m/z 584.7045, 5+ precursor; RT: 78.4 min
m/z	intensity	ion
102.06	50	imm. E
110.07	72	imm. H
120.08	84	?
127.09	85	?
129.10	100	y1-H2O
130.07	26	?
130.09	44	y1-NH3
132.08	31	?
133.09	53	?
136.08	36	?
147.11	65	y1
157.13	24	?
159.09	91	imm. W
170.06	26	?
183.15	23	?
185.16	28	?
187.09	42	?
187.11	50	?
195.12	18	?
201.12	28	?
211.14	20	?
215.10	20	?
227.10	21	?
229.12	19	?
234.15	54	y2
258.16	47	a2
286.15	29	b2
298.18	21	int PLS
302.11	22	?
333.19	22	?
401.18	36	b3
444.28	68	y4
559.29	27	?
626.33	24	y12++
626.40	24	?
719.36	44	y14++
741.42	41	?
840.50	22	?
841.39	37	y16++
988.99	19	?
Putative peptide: VWDVIGRSLVIDEGEDDLGRGGHPLSK 0.90
PTMs: none; Molecular formula: C127H203N37O42; Calculated monoisotopic mass: 2918.4886 Da; Error: -0.9 ppm; Explained intensity: 49%; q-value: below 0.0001; From protein: Copper chaperone for superoxide dismutase (Ccs, Q9WU84); Protein positions: 190-216; Protein's organism: Mus musculus; Observed mass: 2918.486 Da

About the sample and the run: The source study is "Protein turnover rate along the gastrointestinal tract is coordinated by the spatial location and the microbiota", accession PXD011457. In terms of species, the sample is from Mus musculus. Recorded for this sample: fraction: SAX fraction pH 3. Enzymatic digestion was performed using trypsin. The fragments were produced by HCD.